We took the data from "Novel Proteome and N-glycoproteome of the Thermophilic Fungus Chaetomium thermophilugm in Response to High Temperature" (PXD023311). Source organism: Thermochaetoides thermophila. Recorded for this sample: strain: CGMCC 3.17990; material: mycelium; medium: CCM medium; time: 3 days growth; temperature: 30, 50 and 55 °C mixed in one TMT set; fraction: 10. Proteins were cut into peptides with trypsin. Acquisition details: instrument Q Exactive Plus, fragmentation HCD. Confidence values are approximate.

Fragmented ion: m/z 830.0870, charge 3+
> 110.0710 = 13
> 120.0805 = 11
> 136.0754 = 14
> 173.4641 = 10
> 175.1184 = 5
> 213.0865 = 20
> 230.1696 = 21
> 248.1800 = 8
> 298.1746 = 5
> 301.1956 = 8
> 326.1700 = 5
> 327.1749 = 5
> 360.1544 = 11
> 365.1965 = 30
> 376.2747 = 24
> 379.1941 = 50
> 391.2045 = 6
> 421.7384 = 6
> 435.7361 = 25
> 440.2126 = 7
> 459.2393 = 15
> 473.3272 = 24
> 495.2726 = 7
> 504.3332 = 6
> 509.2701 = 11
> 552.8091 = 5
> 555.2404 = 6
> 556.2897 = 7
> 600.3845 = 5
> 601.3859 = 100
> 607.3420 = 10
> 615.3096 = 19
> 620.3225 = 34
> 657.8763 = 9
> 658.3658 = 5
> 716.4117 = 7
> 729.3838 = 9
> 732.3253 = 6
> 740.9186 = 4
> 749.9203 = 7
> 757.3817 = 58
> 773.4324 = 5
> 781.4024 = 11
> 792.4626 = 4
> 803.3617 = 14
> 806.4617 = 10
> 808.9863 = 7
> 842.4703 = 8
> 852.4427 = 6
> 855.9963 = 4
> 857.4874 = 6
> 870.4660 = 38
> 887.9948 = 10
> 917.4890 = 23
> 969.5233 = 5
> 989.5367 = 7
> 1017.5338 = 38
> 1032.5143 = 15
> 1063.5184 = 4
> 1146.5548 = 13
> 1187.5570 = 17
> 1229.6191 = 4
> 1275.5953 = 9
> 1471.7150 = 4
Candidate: (+229.16)-FQDHIFPDINN(+0.98)SGGDPQK(+229.16)
Reliability: probable, 95%
Modifications: a TMT 6/10/11-plex tag on the N-terminus, deamidation on N11 and a TMT 6/10/11-plex tag on K18 | Molecular formula: C105[13C]8H168N26[15N]2O35 | Theoretical neutral mass: 2487.2436 Da | Explained intensity: 68% | Backbone bonds with an ion: 13 of 17 | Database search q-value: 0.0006 | From protein: Presequence protease, mitochondrial (CTHT_0066280, G0SGG8) | Precursor neutral mass: 2487.239 Da | Residues the ladder does not order: F1-D3, P7-D8, S12-G13
Explained peaks:
> 110.0710 = 13 [H immonium]
> 120.0805 = 11 [F immonium]
> 136.0754 = 14 [none]
> 173.4641 = 10 [none]
> 175.1184 = 5 [none]
> 213.0865 = 20 [PD internal]
> 230.1696 = 21 [cleaved tag]
> 248.1800 = 8 [none]
> 298.1746 = 5 [none]
> 301.1956 = 8 [y3^2]
> 326.1700 = 5 [PDI internal]
> 327.1749 = 5 [none]
> 360.1544 = 11 [FPD internal]
> 365.1965 = 30 [none]
> 376.2747 = 24 [y1]
> 379.1941 = 50 [b4^2]
> 391.2045 = 6 [none]
> 421.7384 = 6 [none]
> 435.7361 = 25 [b5^2]
> 440.2126 = 7 [PDIN internal]
> 459.2393 = 15 [none]
> 473.3272 = 24 [none]
> 495.2726 = 7 [HIFP internal]
> 504.3332 = 6 [y2]
> 509.2701 = 11 [b6^2]
> 552.8091 = 5 [none]
> 555.2404 = 6 [PDINN(+0.98) internal]
> 556.2897 = 7 [none]
> 600.3845 = 5 [none]
> 601.3859 = 100 [y3]
> 607.3420 = 10 [none]
> 615.3096 = 19 [b8^2]
> 620.3225 = 34 [b3]
> 657.8763 = 9 [none]
> 658.3658 = 5 [none]
> 716.4117 = 7 [y4]
> 729.3838 = 9 [a4]
> 732.3253 = 6 [none]
> 740.9186 = 4 [none]
> 749.9203 = 7 [none]
> 757.3817 = 58 [b4]
> 773.4324 = 5 [y5]
> 781.4024 = 11 [none]
> 792.4626 = 4 [none]
> 803.3617 = 14 [none]
> 806.4617 = 10 [none]
> 808.9863 = 7 [none]
> 842.4703 = 8 [a5]
> 852.4427 = 6 [none]
> 855.9963 = 4 [none]
> 857.4874 = 6 [none]
> 870.4660 = 38 [b5]
> 887.9948 = 10 [none]
> 917.4890 = 23 [y7]
> 969.5233 = 5 [none]
> 989.5367 = 7 [a6]
> 1017.5338 = 38 [b6]
> 1032.5143 = 15 [y8]
> 1063.5184 = 4 [none]
> 1146.5548 = 13 [y9]
> 1187.5570 = 17 [none]
> 1229.6191 = 4 [b8]
> 1275.5953 = 9 [none]
> 1471.7150 = 4 [y12]